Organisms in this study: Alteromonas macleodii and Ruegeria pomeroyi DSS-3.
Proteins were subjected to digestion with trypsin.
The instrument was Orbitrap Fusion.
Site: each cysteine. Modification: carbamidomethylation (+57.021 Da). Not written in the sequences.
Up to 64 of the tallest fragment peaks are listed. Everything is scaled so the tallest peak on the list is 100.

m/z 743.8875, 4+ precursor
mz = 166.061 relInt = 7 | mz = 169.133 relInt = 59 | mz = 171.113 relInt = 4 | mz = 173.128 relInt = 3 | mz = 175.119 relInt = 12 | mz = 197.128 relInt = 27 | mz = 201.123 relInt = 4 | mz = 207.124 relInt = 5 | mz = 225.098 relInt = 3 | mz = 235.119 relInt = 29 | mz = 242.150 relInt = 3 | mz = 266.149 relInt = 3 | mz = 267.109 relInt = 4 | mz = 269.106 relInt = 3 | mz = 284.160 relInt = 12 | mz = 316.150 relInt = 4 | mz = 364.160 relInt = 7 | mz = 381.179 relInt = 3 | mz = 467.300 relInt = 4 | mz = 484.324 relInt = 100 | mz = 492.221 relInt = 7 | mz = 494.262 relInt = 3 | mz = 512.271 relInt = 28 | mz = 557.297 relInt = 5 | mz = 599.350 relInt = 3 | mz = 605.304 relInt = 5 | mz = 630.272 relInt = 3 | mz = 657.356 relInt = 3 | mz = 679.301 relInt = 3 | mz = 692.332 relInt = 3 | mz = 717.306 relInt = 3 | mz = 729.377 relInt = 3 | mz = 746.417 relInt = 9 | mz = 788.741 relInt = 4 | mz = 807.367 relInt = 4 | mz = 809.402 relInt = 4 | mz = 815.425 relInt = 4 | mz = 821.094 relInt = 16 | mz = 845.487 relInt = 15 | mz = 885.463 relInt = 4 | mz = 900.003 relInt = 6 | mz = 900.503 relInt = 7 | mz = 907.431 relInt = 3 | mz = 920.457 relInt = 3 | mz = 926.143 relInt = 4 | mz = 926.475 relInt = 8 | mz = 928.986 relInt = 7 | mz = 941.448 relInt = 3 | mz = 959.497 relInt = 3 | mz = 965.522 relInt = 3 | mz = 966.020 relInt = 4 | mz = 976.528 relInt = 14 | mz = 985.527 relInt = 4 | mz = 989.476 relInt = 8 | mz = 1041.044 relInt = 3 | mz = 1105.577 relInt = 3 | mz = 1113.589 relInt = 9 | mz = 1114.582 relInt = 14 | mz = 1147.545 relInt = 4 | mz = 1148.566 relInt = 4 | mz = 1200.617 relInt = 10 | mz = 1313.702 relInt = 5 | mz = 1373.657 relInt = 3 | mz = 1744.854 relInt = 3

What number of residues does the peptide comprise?
Its length is 27 residues.

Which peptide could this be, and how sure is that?
PVSLDPHEQLSGGTLQLSHMVFDPLVR
How sure: 99%
Alternative assignments: none in contention

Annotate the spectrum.
y(4): 484.324
a(2): 169.133
internal PH: 235.119
b(5): 512.271
b(2): 197.128
y(22)+++: 821.094
y(7): 845.487
y(8): 976.528
y(1): 175.119
b(3): 284.160
y(10): 1200.617
y(6): 746.417
y(9): 1113.589
y(25)+++ isotope: 926.475
y(17)++: 928.986
internal PHEQ: 492.221
internal PHE: 364.160
y(11): 1313.702
internal PH-CO: 207.124
y(9)++: 557.297
internal PHEQL: 605.304
y(18)++: 985.527
y(16)++: 885.463
internal SL: 201.123
internal SLD: 316.150
y(4)-NH3: 467.300
y(25)+++: 926.143
y(21)+++: 788.741
internal HE: 267.109
b(3)-H2O: 266.149
internal SL-CO: 173.128
b(5)-H2O: 494.262
internal QL: 242.150
internal SH: 225.098
y(5): 599.350
y(19)-NH3++: 1041.044
y(8)-NH3: 959.497
y(11)++: 657.356
internal PHEQLS: 692.332
internal HM: 269.106

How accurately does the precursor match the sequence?
The calculated m/z equals 743.8879; accordingly, the error equals -0.6 ppm.